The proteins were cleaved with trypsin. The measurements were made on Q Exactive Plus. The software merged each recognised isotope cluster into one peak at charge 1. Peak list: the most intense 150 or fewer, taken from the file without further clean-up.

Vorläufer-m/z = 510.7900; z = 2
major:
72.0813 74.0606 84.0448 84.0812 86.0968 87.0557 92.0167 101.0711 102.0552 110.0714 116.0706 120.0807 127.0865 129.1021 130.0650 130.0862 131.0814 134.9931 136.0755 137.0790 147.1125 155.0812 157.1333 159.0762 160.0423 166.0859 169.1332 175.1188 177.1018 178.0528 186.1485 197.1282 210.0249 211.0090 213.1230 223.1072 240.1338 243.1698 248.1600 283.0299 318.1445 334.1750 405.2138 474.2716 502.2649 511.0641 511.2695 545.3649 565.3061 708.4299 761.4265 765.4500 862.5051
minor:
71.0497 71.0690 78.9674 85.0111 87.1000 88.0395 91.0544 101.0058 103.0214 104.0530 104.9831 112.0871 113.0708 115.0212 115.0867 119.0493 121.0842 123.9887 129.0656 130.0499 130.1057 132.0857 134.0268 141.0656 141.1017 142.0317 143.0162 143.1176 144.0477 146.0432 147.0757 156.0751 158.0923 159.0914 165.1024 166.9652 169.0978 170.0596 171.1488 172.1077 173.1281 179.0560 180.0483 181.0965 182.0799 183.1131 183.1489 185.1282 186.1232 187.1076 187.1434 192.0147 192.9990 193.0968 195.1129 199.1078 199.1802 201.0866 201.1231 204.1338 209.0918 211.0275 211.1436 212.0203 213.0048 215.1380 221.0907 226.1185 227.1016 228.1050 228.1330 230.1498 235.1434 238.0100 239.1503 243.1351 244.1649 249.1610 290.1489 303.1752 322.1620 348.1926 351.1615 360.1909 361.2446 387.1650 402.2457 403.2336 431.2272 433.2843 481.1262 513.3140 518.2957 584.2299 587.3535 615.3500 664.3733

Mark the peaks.
147.1125 → y1 +K
248.1600 → y2 +T
361.2446 → y3 +I
545.3649 → y5 +LA
708.4299 → y6 +Y
765.4500 → y7 +G
862.5051 → y8 +P
159.0762 → b2 +SA
129.1021 → y1-H2O
130.0862 → y1-NH3
230.1498 → y2-H2O
141.0656 → b2-H2O
131.0814 → a2
228.1330 → a3
226.1185 → internal APG
318.1445 → internal PGY
334.1750 → internal GYL
348.1926 → internal YLA
405.2138 → internal GYLA
431.2272 → internal PGYL
502.2649 → internal PGYLA
615.3500 → internal PGYLAI
74.0606 → imm(T)
84.0812 → imm(K-NH3)
86.0968 → imm(L/I)
136.0755 → imm(Y)
87.1000 → imm(L/I) isotope
132.0857 → a2 isotope
137.0790 → imm(Y) isotope
249.1610 → y2 isotope

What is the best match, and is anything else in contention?
#1 SAPGYLAITK | 0.99

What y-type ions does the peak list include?
y1, y2, y3, y5, y6, y7 and y8.

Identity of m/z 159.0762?
mz=159.0762; ion=b2; description=the first 2 residues (SA), charge 1+